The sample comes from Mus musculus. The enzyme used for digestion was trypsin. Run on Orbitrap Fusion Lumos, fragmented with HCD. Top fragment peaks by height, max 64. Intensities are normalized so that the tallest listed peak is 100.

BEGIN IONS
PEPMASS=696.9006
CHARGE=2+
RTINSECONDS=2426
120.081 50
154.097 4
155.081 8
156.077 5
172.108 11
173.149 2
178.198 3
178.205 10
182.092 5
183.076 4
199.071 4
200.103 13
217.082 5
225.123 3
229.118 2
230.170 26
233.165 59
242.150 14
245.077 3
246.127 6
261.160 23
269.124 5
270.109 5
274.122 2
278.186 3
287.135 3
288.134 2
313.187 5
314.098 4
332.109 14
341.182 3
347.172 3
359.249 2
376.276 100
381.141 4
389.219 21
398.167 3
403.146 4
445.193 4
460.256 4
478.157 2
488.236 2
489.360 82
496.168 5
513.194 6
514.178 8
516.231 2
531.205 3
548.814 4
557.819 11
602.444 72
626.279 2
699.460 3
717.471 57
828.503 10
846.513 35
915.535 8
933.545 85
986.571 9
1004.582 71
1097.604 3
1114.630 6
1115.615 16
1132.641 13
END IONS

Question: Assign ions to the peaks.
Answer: y1 +K[TMT6plex] (376.276) | y2 +L (489.360) | y3 +L (602.444) | y4 +D (717.471) | y5 +E (846.513) | y6 +S (933.545) | y7 +A (1004.582) | y8 +Q (1132.641) | b2 +FL (261.160) | b3 +Q (389.219) | b4 +A (460.256) | y1-17 (359.249) | y4-18 (699.460) | y5-18 (828.503) | y6-18 (915.535) | y7-18 (986.571) | y8-18 (1114.630) | y8-17 (1115.615) | y8-18(2+) (557.819) | a2 (233.165) | QA-28 internal (172.108) | SE-18 internal (199.071) | QA internal (200.103) | SE internal (217.082) | DL internal (229.118) | LQ internal (242.150) | ED internal (245.077) | QAS-18 internal (269.124) | QAS internal (287.135) | LQA internal (313.187) | SED-18 internal (314.098) | SED internal (332.109) | ASED internal (403.146) | SEDL internal (445.193) | F immonium (120.081) | tag ion (230.170)

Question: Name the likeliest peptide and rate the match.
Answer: FLQASEDLLK[TMT6plex]
Certainty: high, 99%
Runners-up: -

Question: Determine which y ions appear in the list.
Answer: y1, y2, y3, y4, y5, y6, y7 and y8.